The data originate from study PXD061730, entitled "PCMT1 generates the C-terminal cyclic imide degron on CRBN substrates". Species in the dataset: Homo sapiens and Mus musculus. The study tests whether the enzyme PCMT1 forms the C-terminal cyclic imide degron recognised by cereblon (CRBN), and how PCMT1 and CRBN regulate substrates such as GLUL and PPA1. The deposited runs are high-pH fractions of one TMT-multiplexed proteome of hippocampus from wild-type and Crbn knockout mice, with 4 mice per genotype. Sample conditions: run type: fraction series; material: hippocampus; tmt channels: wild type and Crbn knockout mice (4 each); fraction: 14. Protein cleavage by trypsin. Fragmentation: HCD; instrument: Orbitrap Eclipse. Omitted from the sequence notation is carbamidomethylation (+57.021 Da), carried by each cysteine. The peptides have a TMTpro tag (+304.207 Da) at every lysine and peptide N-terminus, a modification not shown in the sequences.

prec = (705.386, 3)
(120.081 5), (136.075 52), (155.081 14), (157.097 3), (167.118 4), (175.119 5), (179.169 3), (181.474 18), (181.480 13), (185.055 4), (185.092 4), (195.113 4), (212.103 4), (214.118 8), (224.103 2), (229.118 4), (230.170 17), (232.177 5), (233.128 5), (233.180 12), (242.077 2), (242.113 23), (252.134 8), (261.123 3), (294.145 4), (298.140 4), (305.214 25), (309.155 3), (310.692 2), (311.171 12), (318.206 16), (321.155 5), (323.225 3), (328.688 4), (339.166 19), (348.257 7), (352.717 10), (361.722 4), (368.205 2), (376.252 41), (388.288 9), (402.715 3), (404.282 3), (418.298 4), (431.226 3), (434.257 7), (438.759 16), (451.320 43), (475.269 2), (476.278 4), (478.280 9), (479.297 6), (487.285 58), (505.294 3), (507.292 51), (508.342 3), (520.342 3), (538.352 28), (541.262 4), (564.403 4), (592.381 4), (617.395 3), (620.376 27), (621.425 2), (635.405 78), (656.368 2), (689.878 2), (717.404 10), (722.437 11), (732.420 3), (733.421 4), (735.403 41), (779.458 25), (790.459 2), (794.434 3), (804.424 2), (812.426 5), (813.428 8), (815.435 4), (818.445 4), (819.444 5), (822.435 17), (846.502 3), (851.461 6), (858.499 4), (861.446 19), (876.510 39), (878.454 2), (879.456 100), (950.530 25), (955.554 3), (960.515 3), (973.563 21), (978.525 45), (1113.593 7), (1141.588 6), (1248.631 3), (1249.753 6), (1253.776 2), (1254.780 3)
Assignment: AMLDSGVYPPGSPSK
How sure: very high
Mods: only the fixed ones
Matched intensity: 78%
Bonds covered: 14 of 14
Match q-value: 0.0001
Protein match: SNARE-associated protein Snapin (Snapin, Q9Z266)
Protein's organism: Mus musculus
Order taken from the database: none
Peak identities:
| m/z | ion |
|---|---|
| 879.456 | b6 |
| 635.405 | y3 |
| 487.285 | y7++ |
| 136.075 | Imm-Y |
| 507.292 | b2 |
| 978.525 | b7 |
| 451.320 | y1 |
| 735.403 | b4 |
| 376.252 | b1 |
| 876.510 | y6 |
| 538.352 | y2 |
| 620.376 | b3 |
| 779.458 | y5 |
| 950.530 | a7 |
| 305.214 | cleaved tag |
| 242.113 | internal PGS |
| 973.563 | y7 |
| 339.166 | internal PPGS |
| 861.446 | b6-H2O |
| 822.435 | b5 |
| 438.759 | y6++ |
| 318.206 | y3++ |
| 155.081 | internal PG |
| 722.437 | y4 |
| 352.717 | y4-H2O++ |
| 478.280 | y7-H2O++ |
| 252.134 | internal PPG |
| 348.257 | a1 |
| 1113.593 | a8 |
| 851.461 | a6 |
| 1141.588 | b8 |
| 479.297 | a2 |
| 233.128 | internal YP-CO |
| 195.113 | internal PP |
| 858.499 | y6-H2O |
| 185.092 | internal SP |
| 167.118 | internal PP-CO |
| 229.118 | internal LD |
| 592.381 | a3 |
| 361.722 | y4++ |
| 157.097 | internal GV |
| 960.515 | b7-H2O |
| 520.342 | y2-H2O |
| 955.554 | y7-H2O |
| 261.123 | internal YP |
| 617.395 | y3-H2O |
| 224.103 | internal PGS-H2O |